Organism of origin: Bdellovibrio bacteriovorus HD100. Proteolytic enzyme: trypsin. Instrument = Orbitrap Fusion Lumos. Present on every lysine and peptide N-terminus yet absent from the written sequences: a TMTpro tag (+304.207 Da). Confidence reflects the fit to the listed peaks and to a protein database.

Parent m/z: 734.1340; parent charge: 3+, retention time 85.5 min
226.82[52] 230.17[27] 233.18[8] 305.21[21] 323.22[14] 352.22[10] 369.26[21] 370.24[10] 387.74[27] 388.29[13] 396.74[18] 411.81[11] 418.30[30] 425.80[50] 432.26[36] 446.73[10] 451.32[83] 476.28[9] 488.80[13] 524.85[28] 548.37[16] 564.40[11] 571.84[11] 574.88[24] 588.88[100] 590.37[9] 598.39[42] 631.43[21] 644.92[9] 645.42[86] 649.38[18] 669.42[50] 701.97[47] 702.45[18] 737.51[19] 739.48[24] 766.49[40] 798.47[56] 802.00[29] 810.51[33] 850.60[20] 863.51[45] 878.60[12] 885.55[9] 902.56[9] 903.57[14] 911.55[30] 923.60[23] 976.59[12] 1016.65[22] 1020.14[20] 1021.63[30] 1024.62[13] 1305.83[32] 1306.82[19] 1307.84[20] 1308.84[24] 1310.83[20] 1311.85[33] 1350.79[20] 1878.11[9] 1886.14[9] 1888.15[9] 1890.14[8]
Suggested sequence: KLPTQLIEAFK, confident, 99%
Mods: only the fixed ones; Theoretical neutral mass: 2199.3813 Da; Intensity explained: 47%; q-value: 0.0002; Taxon: Bdellovibrio bacteriovorus; Precursor neutral mass: 2199.380 Da; Residues whose order the peaks leave open: P3-T4
Explained peaks: {"cleaved tag": 305.21, "b1^2+": 369.26, "b2^2+": 425.80, "y1": 451.32, "b4^2+": 524.85, "b5^2+": 588.88, "y2": 598.39, "b6^2+": 645.42, "y3": 669.42, "b7^2+": 701.97, "b1": 737.51, "b8^2+": 766.49, "y4": 798.47, "b9^2+": 802.00, "b2": 850.60, "y5": 911.55, "y6": 1024.62, "y9": 1350.79}